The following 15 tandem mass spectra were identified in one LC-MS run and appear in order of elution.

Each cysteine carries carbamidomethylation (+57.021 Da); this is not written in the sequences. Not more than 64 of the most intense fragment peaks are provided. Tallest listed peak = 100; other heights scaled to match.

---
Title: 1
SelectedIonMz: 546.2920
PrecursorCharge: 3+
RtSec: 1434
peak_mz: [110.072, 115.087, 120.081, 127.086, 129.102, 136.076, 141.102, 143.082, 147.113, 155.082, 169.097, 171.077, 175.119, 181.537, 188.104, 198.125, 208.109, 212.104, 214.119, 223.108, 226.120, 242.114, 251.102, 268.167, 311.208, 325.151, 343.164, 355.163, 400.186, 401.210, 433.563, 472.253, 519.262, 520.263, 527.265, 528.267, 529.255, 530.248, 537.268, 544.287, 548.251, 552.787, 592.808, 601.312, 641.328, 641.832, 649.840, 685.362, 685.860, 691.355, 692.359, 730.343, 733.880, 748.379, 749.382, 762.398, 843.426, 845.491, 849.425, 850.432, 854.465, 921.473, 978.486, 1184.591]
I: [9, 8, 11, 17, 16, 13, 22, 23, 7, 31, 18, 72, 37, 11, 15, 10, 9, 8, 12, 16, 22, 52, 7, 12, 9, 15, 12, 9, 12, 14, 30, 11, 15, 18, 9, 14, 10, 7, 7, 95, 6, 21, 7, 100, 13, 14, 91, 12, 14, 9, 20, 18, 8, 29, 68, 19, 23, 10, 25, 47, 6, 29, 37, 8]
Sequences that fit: {"IGPAPPGSATVCRPTR": "good"}
Calculated monoisotopic mass: 1635.8515 Da
Annotated peaks:
175.119 → y1
226.120 → GPA internal
242.114 → PGS internal
268.167 → b3
472.253 → y8-NH3++
552.787 → y10++
592.808 → y11-NH3++
601.312 → y11++
641.328 → y12-NH3++
641.832 → y12-NH3++ M+1
649.840 → y12++
685.362 → y13++
685.860 → y13++ M+1
733.880 → y14++
762.398 → y15++
1184.591 → y11-NH3

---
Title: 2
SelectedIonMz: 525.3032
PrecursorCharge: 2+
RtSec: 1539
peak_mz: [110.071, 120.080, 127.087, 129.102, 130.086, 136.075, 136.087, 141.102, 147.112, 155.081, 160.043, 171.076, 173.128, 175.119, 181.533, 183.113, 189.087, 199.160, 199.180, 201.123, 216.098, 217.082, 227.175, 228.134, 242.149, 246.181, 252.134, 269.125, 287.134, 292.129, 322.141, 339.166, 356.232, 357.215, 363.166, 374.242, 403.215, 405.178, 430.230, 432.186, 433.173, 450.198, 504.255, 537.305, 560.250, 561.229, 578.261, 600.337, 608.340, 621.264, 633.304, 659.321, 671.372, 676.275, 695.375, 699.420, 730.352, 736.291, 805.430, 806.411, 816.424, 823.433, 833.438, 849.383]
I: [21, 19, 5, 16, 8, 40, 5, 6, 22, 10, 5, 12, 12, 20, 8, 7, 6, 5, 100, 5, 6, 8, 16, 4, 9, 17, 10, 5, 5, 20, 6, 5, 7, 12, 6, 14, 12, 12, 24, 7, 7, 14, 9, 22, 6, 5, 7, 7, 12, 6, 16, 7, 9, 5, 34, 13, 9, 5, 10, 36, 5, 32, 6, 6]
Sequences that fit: {"LIQSAYQVK": "firm"}
Calculated monoisotopic mass: 1048.5917 Da
Annotated peaks:
129.102 → y1-H2O
130.086 → y1-NH3
136.075 → immonium Y
147.112 → y1
199.180 → a2
216.098 → QS internal
227.175 → b2
228.134 → QV internal
242.149 → IQ internal
246.181 → y2
269.125 → QSA-H2O internal
287.134 → QSA internal
292.129 → YQ internal
322.141 → SAY internal
356.232 → y3-H2O
357.215 → y3-NH3
363.166 → AYQ internal
374.242 → y3
403.215 → y7-H2O++
450.198 → QSAY internal
537.305 → y4
608.340 → y5
695.375 → y6
805.430 → y7-H2O
806.411 → y7-NH3
823.433 → y7

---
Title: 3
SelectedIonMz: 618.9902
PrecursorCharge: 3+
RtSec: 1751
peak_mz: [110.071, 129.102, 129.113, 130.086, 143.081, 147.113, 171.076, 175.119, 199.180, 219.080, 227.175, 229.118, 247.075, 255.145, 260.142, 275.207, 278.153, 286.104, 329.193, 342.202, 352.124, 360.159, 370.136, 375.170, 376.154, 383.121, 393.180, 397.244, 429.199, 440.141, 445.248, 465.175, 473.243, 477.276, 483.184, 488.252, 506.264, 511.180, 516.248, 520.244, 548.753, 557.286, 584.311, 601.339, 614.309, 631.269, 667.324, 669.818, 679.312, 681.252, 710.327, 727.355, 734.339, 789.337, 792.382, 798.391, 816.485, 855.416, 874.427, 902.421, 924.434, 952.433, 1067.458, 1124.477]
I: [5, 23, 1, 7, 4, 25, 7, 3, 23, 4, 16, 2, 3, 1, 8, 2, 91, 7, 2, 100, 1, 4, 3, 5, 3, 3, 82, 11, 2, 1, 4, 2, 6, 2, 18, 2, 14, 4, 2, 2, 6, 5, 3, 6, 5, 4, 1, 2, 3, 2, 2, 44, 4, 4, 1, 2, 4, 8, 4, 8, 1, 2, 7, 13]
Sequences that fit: {"ERTEDSALHGIEELKK": "good"}
Calculated monoisotopic mass: 1853.9483 Da
Annotated peaks:
110.071 → immonium H
129.102 → y1-H2O
129.113 → immonium R
130.086 → y1-NH3
147.113 → y1
275.207 → y2
477.276 → y8++
520.244 → b9++
548.753 → b10++
631.269 → b5
669.818 → b12++
734.339 → b13++
789.337 → b7
816.485 → y7
874.427 → a8
902.421 → b8

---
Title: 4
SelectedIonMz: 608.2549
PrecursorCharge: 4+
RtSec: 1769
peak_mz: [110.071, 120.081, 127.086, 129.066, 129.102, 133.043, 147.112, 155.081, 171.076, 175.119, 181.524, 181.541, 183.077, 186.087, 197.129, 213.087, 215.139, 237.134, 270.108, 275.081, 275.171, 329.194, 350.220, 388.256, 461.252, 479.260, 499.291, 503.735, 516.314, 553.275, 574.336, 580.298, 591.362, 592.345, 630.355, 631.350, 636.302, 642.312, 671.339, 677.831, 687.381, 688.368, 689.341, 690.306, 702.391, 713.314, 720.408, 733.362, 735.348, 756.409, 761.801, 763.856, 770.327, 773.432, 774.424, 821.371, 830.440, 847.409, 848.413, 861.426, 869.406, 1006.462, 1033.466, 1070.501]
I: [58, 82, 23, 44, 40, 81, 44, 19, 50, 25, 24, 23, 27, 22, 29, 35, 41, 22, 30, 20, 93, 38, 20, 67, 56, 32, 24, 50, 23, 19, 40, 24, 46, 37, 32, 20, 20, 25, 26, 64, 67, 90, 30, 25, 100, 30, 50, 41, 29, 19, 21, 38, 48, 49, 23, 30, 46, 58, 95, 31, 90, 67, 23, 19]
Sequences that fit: {"FGPDCQSVCNCVHGVCSHGPR": "good"}
Calculated monoisotopic mass: 2428.9882 Da
Annotated peaks:
110.071 → immonium H
120.081 → immonium F
133.043 → immonium C(cam)
175.119 → y1
270.108 → GPD internal
329.194 → y3
503.735 → y9++
690.306 → y12++
713.314 → y6
761.801 → y13-NH3++
770.327 → y13++
869.406 → y8
1006.462 → y9

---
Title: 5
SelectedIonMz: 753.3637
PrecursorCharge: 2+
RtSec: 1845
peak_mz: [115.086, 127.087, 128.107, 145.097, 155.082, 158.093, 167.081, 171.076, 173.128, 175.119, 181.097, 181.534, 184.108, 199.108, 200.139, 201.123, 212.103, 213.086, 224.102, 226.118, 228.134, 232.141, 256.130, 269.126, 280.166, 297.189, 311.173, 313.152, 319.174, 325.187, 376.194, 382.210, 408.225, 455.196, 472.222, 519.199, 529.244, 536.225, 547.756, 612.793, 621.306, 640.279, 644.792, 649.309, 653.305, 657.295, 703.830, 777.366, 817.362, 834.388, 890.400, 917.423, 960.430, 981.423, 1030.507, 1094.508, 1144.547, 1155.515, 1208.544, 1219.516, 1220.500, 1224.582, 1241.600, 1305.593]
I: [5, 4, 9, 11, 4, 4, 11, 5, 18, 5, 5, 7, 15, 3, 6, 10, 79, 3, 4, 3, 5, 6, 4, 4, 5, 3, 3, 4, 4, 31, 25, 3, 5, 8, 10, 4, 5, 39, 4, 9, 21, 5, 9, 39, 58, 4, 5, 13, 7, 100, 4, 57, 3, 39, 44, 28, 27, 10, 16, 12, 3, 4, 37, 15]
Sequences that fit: {"VTPNLM(ox)GQLCGSGR": "firm"}
Calculated monoisotopic mass: 1504.7126 Da
Annotated peaks:
158.093 → y1-NH3
173.128 → a2
175.119 → y1
181.097 → TP-H2O internal
184.108 → PN-CO internal
199.108 → TP internal
200.139 → NL-CO internal
201.123 → b2
212.103 → PN internal
228.134 → NL internal
232.141 → y2
280.166 → b3-H2O
313.152 → TPN internal
319.174 → y3
325.187 → PNL internal
376.194 → y4
472.222 → PNLM(ox) internal
519.199 → y5-NH3
529.244 → PNLM(ox)G internal
536.225 → y5
547.756 → y10++
621.306 → y12-CH4SO++
644.792 → y12-NH3++
649.309 → y6
653.305 → y12++
703.830 → y13++
777.366 → y7
817.362 → y8-NH3
834.388 → y8
917.423 → y9-CH4SO
981.423 → y9
1030.507 → y10-CH4SO
1094.508 → y10
1144.547 → y11-CH4SO
1208.544 → y11
1241.600 → y12-CH4SO
1305.593 → y12

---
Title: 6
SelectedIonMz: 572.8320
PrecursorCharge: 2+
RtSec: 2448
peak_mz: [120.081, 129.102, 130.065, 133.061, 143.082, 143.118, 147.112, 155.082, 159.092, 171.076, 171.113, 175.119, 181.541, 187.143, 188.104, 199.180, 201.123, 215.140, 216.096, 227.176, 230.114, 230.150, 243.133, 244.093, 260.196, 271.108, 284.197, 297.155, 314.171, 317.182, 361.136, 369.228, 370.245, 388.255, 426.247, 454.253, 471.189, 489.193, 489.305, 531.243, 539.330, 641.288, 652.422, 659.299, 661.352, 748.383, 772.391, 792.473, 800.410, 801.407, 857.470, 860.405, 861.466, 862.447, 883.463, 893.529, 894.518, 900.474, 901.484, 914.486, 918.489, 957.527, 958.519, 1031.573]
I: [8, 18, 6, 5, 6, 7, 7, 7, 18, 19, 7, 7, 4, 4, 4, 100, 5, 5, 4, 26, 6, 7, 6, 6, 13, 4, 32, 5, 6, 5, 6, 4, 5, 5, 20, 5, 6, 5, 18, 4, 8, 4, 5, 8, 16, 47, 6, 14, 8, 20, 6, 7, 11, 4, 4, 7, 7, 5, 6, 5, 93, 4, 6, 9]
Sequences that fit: {"IIGLSGDTQLK": "firm"}
Calculated monoisotopic mass: 1143.6499 Da
Annotated peaks:
129.102 → y1-H2O
143.118 → IG-CO internal
147.112 → y1
171.113 → IG internal
199.180 → a2
201.123 → LS internal
227.176 → b2
230.114 → TQ internal
260.196 → y2
284.197 → b3
361.136 → SGDT internal
370.245 → y3-H2O
388.255 → y3
489.305 → y4
661.352 → y6
748.383 → y7
861.466 → y8
900.474 → y9-H2O
918.489 → y9
1031.573 → y10

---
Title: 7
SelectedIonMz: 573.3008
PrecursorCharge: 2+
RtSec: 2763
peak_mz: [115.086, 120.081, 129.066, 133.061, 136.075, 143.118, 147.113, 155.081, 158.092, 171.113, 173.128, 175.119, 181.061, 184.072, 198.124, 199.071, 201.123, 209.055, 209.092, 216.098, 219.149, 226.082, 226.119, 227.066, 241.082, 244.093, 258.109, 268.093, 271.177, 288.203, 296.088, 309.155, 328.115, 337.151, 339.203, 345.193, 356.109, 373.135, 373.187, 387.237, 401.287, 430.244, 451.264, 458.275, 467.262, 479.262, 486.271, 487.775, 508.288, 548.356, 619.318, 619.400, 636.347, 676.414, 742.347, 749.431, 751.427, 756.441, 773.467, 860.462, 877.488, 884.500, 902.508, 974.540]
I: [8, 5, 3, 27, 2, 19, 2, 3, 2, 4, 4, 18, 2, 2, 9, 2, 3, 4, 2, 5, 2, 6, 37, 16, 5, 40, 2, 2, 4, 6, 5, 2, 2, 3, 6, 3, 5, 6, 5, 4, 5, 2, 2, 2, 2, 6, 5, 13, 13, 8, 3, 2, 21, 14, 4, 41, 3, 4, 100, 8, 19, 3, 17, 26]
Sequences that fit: {"DQEPGAFIIR": "firm"}
Calculated monoisotopic mass: 1144.5877 Da
Annotated peaks:
120.081 → immonium F
129.066 → GA internal
155.081 → PG internal
158.092 → y1-NH3
175.119 → y1
216.098 → a2
226.082 → b2-H2O
226.119 → PGA internal
227.066 → b2-NH3
244.093 → b2
258.109 → QE internal
271.177 → y2-NH3
288.203 → y2
356.109 → b3-NH3
373.135 → b3
373.187 → PGAF internal
387.237 → y7++
401.287 → y3
486.271 → PGAFI internal
548.356 → y4
676.414 → y6
756.441 → y7-NH3
773.467 → y7
884.500 → y8-H2O
902.508 → y8
Probably co-isolated: AVPQLQGYLR [z=2] - b2 171.113, y3 451.264, y4 508.288, y5 636.347, y6 749.431, y7 877.488, y8 974.540

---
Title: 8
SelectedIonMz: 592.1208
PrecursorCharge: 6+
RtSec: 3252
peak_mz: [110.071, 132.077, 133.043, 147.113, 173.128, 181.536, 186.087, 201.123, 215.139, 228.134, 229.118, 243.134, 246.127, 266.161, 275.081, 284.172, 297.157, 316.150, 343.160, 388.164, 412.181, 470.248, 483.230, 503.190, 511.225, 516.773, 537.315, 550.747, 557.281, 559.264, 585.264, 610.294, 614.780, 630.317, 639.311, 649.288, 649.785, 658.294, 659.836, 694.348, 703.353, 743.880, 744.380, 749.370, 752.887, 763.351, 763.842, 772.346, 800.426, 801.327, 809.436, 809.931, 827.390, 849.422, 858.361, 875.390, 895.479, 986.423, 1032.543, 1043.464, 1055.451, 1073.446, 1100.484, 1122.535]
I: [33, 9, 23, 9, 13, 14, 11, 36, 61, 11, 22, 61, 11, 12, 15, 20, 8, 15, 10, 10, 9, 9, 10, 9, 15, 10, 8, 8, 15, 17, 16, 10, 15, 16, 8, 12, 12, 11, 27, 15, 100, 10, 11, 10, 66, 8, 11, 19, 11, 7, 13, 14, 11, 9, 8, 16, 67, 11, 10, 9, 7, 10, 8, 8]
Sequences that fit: {"IESSSSHVSEGQSLDLNCLVSGQTHPQISWHK": "firm"}
Calculated monoisotopic mass: 3546.6798 Da
Annotated peaks:
110.071 → immonium H
133.043 → immonium C(cam)
147.113 → y1
173.128 → SL-CO internal
186.087 → GQ internal
201.123 → SL internal
215.139 → a2
228.134 → LN internal
229.118 → LD internal
243.134 → b2
266.161 → y2-H2O
275.081 → NC internal
284.172 → y2
316.150 → VSE internal
343.160 → DLN internal
388.164 → LNC internal
470.248 → y3
503.190 → DLNC internal
516.773 → y8++
550.747 → b11++
557.281 → y4
614.780 → b12++
649.288 → b13-H2O++
649.785 → b13-NH3++
658.294 → b13++
659.836 → y11++
694.348 → y12-H2O++
703.353 → y12++
743.880 → y13-H2O++
744.380 → y13-NH3++
749.370 → PQISWH internal
752.887 → y13++
763.842 → b15-NH3++
772.346 → b15++
800.426 → y14-H2O++
809.436 → y14++
809.931 → y14++ M+1
827.390 → b8
895.479 → y7
1032.543 → y8
1043.464 → b10
1100.484 → b11

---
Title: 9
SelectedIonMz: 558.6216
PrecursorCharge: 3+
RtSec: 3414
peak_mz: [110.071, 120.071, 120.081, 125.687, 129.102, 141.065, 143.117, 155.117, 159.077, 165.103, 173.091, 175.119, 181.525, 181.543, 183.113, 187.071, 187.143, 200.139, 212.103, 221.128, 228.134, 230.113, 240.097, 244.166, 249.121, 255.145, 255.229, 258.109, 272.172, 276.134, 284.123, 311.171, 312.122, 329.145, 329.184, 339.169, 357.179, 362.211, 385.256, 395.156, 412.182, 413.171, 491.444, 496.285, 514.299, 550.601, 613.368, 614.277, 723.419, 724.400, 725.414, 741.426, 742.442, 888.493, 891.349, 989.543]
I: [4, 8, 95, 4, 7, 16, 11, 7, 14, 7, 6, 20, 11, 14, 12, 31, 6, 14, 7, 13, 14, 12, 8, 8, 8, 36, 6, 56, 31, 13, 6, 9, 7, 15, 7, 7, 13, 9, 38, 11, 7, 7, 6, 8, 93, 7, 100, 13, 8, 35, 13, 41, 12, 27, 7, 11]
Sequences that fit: {"ADAVQEATFQVELPR": "firm"}
Calculated monoisotopic mass: 1672.8420 Da
Annotated peaks:
120.081 → immonium F
159.077 → a2
173.091 → AT internal
175.119 → y1
187.071 → b2
200.139 → VQ-CO internal
221.128 → TF-CO internal
228.134 → VQ internal
230.113 → a3
240.097 → b3-H2O
249.121 → TF internal
255.145 → y2-NH3
258.109 → b3
272.172 → y2
276.134 → FQ internal
329.145 → QEA internal
329.184 → a4
339.169 → b4-H2O
357.179 → b4
362.211 → y6-H2O++
385.256 → y3
496.285 → y4-H2O
514.299 → y4
613.368 → y5
614.277 → b6
723.419 → y6-H2O
724.400 → y6-NH3
741.426 → y6
888.493 → y7
989.543 → y8

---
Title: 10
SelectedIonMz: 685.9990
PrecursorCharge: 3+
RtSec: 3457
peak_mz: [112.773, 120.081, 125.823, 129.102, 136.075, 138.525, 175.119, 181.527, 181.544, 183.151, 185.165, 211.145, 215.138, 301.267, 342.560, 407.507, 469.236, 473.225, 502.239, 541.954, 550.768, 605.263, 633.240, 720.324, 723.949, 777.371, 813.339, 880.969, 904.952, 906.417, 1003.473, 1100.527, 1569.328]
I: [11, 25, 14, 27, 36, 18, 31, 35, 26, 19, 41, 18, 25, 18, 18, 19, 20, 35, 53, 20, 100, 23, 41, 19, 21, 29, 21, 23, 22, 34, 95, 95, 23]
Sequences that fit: {"CAACGLPILPPEGSDETIR": "good"}
Calculated monoisotopic mass: 2054.9765 Da
Annotated peaks:
175.119 → y1
183.151 → LP-CO internal
211.145 → LP internal
215.138 → TI internal
502.239 → y9++
550.768 → y10++
633.240 → b6
777.371 → y7
906.417 → y8
1003.473 → y9
1100.527 → y10

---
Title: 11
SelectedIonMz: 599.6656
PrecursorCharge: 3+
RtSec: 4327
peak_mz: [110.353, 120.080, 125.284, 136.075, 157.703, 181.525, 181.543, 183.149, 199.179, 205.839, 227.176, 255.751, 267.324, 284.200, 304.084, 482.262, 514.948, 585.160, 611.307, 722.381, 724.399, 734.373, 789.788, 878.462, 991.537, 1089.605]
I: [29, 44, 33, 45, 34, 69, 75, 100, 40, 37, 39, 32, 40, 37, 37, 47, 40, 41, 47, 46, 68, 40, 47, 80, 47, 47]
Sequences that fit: {"ILNPDGVPLGPLEFSTK": "good"}
Calculated monoisotopic mass: 1795.9720 Da
Annotated peaks:
120.080 → immonium F
199.179 → a2
227.176 → b2
482.262 → y4
611.307 → y5
724.399 → y6
878.462 → y8
991.537 → y9

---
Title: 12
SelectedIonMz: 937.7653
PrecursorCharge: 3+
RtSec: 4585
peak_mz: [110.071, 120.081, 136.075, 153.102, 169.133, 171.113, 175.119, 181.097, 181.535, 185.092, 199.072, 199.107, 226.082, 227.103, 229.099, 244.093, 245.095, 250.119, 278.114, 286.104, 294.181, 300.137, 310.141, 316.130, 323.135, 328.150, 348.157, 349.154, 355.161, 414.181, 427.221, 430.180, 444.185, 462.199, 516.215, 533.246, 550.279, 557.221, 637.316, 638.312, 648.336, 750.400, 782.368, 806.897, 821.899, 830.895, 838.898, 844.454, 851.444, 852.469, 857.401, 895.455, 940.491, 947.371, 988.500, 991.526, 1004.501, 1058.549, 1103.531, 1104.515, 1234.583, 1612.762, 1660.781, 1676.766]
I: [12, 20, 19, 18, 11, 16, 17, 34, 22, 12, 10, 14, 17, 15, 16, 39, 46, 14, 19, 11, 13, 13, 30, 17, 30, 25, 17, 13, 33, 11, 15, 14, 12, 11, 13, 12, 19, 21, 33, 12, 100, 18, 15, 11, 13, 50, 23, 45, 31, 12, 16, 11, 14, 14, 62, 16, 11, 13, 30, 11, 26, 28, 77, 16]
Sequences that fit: {"ENPM(ox)ANYTTIPTEVMDHTISPFMR": "good"}
Calculated monoisotopic mass: 2810.2714 Da
Annotated peaks:
110.071 → immonium H
120.081 → immonium F
136.075 → immonium Y
175.119 → y1
226.082 → b2-H2O
244.093 → b2
310.141 → PTE-H2O internal
316.130 → PM(ox)A internal
323.135 → b3-H2O
328.150 → PTE internal
349.154 → ANY internal
427.221 → PTEV internal
550.279 → y4
637.316 → y5
750.400 → y6
782.368 → y13++
830.895 → y14++
851.444 → y7
988.500 → y8
1103.531 → y9
1234.583 → y10
1660.781 → y14

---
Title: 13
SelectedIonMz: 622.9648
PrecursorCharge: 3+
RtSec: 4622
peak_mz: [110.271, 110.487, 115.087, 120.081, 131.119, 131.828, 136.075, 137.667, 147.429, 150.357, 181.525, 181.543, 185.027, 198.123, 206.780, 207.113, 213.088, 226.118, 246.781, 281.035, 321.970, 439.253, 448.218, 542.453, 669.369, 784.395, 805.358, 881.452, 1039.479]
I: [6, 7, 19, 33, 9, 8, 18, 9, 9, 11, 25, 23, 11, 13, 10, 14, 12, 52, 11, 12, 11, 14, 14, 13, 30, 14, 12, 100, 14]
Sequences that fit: {"LDLPPYESFDELWDK": "good"}
Calculated monoisotopic mass: 1865.8723 Da
Annotated peaks:
120.081 → immonium F
136.075 → immonium Y
439.253 → b4
448.218 → y3
805.358 → y6
1039.479 → y8

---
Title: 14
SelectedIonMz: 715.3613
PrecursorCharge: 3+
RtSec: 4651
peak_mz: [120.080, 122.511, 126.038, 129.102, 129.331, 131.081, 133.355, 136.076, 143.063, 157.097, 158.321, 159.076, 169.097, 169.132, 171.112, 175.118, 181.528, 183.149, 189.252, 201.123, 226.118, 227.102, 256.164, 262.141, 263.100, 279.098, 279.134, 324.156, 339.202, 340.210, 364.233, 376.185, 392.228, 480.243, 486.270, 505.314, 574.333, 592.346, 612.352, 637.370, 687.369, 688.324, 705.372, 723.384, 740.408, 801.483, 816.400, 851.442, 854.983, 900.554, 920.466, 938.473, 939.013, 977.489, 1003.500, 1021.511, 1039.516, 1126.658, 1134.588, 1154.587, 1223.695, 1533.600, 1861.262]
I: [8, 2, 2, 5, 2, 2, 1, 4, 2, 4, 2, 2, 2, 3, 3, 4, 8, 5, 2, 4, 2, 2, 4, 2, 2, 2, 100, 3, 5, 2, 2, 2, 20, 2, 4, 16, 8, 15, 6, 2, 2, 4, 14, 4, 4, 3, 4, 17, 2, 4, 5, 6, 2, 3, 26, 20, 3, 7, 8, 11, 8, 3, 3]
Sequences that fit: {"SAEPASCAFPPEVLESLALR": "good"}
Calculated monoisotopic mass: 2143.0620 Da
Annotated peaks:
120.080 → immonium F
131.081 → a2
159.076 → b2
175.118 → y1
612.352 → y11++
801.483 → y7
900.554 → y8
920.466 → y17-NH3++
1126.658 → y10
1223.695 → y11

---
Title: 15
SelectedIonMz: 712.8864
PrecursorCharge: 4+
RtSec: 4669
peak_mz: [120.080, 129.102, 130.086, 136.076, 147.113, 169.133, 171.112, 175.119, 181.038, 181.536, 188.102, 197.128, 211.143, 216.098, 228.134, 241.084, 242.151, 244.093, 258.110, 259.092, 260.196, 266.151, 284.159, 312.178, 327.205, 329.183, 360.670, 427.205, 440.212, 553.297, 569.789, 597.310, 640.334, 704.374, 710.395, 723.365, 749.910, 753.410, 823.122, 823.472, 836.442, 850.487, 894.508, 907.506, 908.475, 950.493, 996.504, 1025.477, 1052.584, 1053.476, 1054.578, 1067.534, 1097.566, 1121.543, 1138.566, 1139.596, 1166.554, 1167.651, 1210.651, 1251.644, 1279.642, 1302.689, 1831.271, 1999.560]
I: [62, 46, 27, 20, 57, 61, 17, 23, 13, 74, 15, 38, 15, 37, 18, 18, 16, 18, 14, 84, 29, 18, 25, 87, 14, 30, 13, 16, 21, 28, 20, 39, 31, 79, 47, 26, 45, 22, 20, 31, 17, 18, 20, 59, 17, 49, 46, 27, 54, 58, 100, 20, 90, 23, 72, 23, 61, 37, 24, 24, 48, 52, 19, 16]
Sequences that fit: {"IPENVSLQDAAVLPVSYGTAILAVDHR": "firm"}
Calculated monoisotopic mass: 2847.5131 Da
Annotated peaks:
136.076 → immonium Y
175.119 → y1
211.143 → b2
242.151 → AAV internal
258.110 → DAA internal
266.151 → PVS-H2O internal
284.159 → PVS internal
312.178 → y2
329.183 → SLQ internal
427.205 → y3
440.212 → PENV internal
553.297 → b5
597.310 → y5
640.334 → b6
710.395 → y6
749.910 → y14++
753.410 → b7
823.472 → y7
894.508 → y8
996.504 → b9
1052.584 → y10
1067.534 → b10
1121.543 → b11-NH3
1138.566 → b11
1139.596 → y22-H2O++
1302.689 → y12

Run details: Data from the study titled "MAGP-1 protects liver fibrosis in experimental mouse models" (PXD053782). Sample species: Mus musculus. Conditions of this sample: material: liver extracellular matrix scaffold; genotype: wild type (Mfap2+/+ littermate); treatment: carbon tetrachloride (CCl4) injection; time: 8 weeks of CCl4; extract: decellularized insoluble matrix, in-solution digest. Digested with trypsin. Acquisition: HCD on LTQ Orbitrap Elite.